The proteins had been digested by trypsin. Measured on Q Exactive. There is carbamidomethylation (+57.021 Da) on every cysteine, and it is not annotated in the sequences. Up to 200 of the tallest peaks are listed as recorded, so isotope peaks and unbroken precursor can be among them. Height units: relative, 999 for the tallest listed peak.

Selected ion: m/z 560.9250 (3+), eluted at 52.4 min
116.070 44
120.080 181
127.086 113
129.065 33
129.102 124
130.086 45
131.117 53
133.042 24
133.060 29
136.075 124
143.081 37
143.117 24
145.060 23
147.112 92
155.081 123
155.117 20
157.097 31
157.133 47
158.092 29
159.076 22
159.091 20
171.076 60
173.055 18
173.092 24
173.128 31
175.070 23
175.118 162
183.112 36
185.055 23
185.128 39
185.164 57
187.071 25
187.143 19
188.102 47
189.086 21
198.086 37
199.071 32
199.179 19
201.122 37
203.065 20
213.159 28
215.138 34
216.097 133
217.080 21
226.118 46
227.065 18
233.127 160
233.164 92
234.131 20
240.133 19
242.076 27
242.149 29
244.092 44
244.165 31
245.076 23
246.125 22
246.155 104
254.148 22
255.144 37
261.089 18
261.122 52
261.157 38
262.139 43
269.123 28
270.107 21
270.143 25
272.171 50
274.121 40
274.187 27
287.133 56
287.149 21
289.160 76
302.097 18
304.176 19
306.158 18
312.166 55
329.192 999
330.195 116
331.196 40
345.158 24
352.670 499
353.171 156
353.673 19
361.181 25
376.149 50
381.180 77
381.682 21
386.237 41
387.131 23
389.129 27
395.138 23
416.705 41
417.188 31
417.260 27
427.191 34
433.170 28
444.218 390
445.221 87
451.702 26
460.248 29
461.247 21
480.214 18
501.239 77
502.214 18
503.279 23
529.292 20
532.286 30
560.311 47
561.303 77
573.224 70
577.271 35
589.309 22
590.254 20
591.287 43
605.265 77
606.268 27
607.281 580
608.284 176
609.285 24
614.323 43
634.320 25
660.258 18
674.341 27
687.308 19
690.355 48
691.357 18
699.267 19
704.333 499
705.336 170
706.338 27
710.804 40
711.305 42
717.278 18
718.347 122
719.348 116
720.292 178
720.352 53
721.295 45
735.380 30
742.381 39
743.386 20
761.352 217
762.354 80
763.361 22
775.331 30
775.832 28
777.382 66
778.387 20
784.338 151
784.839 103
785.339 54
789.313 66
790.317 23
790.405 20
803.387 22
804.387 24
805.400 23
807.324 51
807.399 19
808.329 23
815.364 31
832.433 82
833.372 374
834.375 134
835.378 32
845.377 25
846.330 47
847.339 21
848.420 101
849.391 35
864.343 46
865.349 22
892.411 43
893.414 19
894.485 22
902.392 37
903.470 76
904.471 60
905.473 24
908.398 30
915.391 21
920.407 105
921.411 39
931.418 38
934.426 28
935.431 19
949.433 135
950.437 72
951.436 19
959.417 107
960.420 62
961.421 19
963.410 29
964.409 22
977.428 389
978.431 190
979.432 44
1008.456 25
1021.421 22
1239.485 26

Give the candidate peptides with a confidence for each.
IFRDGEDSGPYDGPR
Confidence: secure
Not ruled out: -

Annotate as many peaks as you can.
120.080 → immonium F
127.086 → internal-GP-CO
136.075 → immonium Y
145.060 → internal-SG
155.081 → internal-GP
158.092 → y1-NH3
159.076 → internal-GE-CO
173.055 → internal-DG
175.070 → internal-DS-CO
175.118 → y1
185.055 → internal-DS-H2O
187.071 → internal-GE
203.065 → internal-DS
217.080 → internal-ED-CO
227.065 → internal-ED-H2O
233.127 → internal-PY-CO
233.164 → a2
234.131 → internal-PY-CO M+1
245.076 → internal-ED
255.144 → y2-NH3
261.122 → internal-PY
261.157 → b2
270.107 → internal-DGP
272.171 → y2
302.097 → internal-DGE
304.176 → internal-FR
312.166 → y3-NH3
329.192 → y3
330.195 → y3 M+1
331.196 → y3 M+2
352.670 → y6++
353.171 → y6++ M+1
353.673 → y6++ M+2
376.149 → internal-PYD
381.180 → y7++
381.682 → y7++ M+1
389.129 → internal-GEDS
417.188 → b7++
417.260 → b3
427.191 → y4-NH3
433.170 → internal-GPYD
444.218 → y4
445.221 → y4 M+1
451.702 → b8-H2O++
480.214 → b9-H2O++
532.286 → b4
589.309 → b5
590.254 → y5-NH3
607.281 → y5
608.284 → y5 M+1
609.285 → y5 M+2
687.308 → y6-NH3
690.355 → a6
691.357 → a6 M+1
704.333 → y6
705.336 → y6 M+1
706.338 → y6 M+2
710.804 → y13++
711.305 → y13++ M+1
718.347 → b6
761.352 → y7
762.354 → y7 M+1
763.361 → y7 M+2
775.331 → y14-H2O++
775.832 → y14-H2O++ M+1
784.338 → y14++
784.839 → y14++ M+1
785.339 → y14++ M+2
815.364 → b7-H2O
833.372 → b7
834.375 → b7 M+1
835.378 → b7 M+2
892.411 → a8
893.414 → a8 M+1
902.392 → b8-H2O
920.407 → b8
921.411 → b8 M+1
949.433 → a9
950.437 → a9 M+1
951.436 → a9 M+2
959.417 → b9-H2O
960.420 → b9-H2O M+1
961.421 → b9-H2O M+2
963.410 → y9
964.409 → y9 M+1
977.428 → b9
978.431 → b9 M+1
979.432 → b9 M+2

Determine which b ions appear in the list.
b2, b3, b4, b5, b6, b7, b8 and b9.

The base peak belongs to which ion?
At m/z 329.192 the ion is y3, which denotes the last 3 residues (GPR), charge 1+.

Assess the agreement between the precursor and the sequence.
The deviation from the calculated m/z of 560.9253 is -0.5 ppm.